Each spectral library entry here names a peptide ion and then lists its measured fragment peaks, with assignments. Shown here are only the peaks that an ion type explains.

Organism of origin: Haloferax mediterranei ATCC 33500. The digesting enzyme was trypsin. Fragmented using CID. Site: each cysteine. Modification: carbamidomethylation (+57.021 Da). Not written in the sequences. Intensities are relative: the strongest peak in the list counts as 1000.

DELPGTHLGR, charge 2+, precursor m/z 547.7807
-----
• 86.096|1000 imm L/I
• 110.069|127 imm H
• 171.113|95 LG internal
• 215.113|85 y2-NH3
• 217.080|220 a2
• 232.142|93 y2
• 245.076|712 b2
• 296.137|72 GTH internal
• 345.222|45 y3
• 358.160|178 b3
• 369.206|662 y7++
• 425.743|230 y8++
• 481.265|117 y9-H2O++
• 482.285|47 y4
• 538.780|104 precursor-H2O++
• 595.265|24 b6-H2O
• 613.271|54 b6
• 640.364|23 y6
• 737.401|968 y7
-----
Estimated confidence: probable, 95%

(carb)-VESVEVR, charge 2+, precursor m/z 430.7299
-----
• 72.080|465 imm V
• 84.043|179 imm E-H2O
• 115.086|1000 a1
• 143.081|657 b1
• 175.121|151 y1
• 272.120|58 b2
• 341.142|87 b3-H2O
• 359.156|44 b3
• 403.229|167 y3
• 502.297|154 y4
• 571.316|67 y5-H2O
• 589.330|694 y5
• 700.362|128 y6-H2O
• 718.383|366 y6
-----
Estimated confidence: probable, 85%

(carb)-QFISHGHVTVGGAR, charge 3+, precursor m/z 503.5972
-----
• 72.080|905 imm V
• 84.044|447 imm Q-NH3
• 86.095|425 imm L/I
• 101.070|228 imm Q
• 110.071|269 imm H
• 112.086|192 imm R-NH3
• 144.077|347 a1
• 158.091|631 y1-NH3
• 172.071|863 b1
• 175.118|209 y1
• 229.128|139 y2-NH3
• 319.141|93 b2
• 320.142|105 b5-NH3++
• 343.173|135 y4-NH3
• 360.201|707 y4
• 427.231|327 y9++
• 466.725|178 b8-NH3++
• 486.769|125 y10-H2O++
• 497.919|1000 precursor-NH3+++
• 525.760|106 b9++
• 530.276|103 y11-H2O++
• 539.289|263 y11++
• 560.313|628 y6
• 595.818|522 y12++
• 659.379|295 y7
• 853.468|133 y9
-----
Estimated confidence: probable, 90%

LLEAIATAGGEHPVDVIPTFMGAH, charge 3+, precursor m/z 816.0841
-----
• 70.064|165 imm P
• 72.079|513 imm V
• 86.095|1000 imm L/I
• 88.039|116 imm D
• 110.071|201 imm H
• 156.076|468 y1
• 199.180|805 a2
• 227.114|215 y2
• 227.174|962 b2
• 243.134|233 LE internal
• 356.217|205 b3
• 380.680|93 y7++
• 427.255|646 b4
• 437.217|121 y8++
• 540.344|156 b5
• 611.367|233 b6
• 621.357|93 PVDVIP internal
• 760.345|207 y7
• 803.881|108 y15++
• 810.076|159 precursor-H2O+++
• 832.399|302 y16++
• 832.894|443 y16++ iso1
• 867.917|186 y17++
• 918.445|356 y18++
• 944.943|199 y19-H2O++
• 953.962|655 y19++
• 1010.489|230 y20++
• 1037.011|101 y21-H2O++
• 1046.009|216 y21++
• 1110.555|120 b22++
• 1283.643|189 y12
-----
Estimated confidence: secure, 99%